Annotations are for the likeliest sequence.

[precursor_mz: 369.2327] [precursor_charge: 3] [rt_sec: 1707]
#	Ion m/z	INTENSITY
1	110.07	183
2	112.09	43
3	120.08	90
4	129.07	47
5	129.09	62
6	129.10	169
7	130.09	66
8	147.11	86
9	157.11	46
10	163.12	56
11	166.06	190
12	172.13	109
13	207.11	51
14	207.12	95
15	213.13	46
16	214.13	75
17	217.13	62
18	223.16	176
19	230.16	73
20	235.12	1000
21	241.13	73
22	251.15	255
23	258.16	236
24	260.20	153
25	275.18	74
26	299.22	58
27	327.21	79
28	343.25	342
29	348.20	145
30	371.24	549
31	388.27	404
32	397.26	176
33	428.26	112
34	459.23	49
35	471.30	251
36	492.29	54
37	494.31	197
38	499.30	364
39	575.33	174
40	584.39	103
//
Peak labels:
ion	m/z
b3+	371.24
b4+	499.30
a3+	343.25
a4+	471.30
b2+	258.16
y4+	494.31
immonium H	110.07
y3+	397.26
y1-H2O+	129.10
y2+	260.20
internal LPH	348.20
y1+	147.11
a2+	230.16
b2-NH3+	241.13
y1-NH3+	130.09
immonium R-NH3	112.09
Proposed peptide: RTIQLPHLK
Reliability: very strong, 99%
Modifications: none | Elemental formula: C50H88N16O12 | Calculated mass: 1104.6768 Da | Share of listed intensity explained: 47% | Cleavages seen: 7 of 8 | Measured neutral mass: 1104.676 Da | Stretches of unproven order: R1-T2

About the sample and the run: Sample conditions: run type: standard. Note that fragmentation was by HCD. Material: synthetic peptides.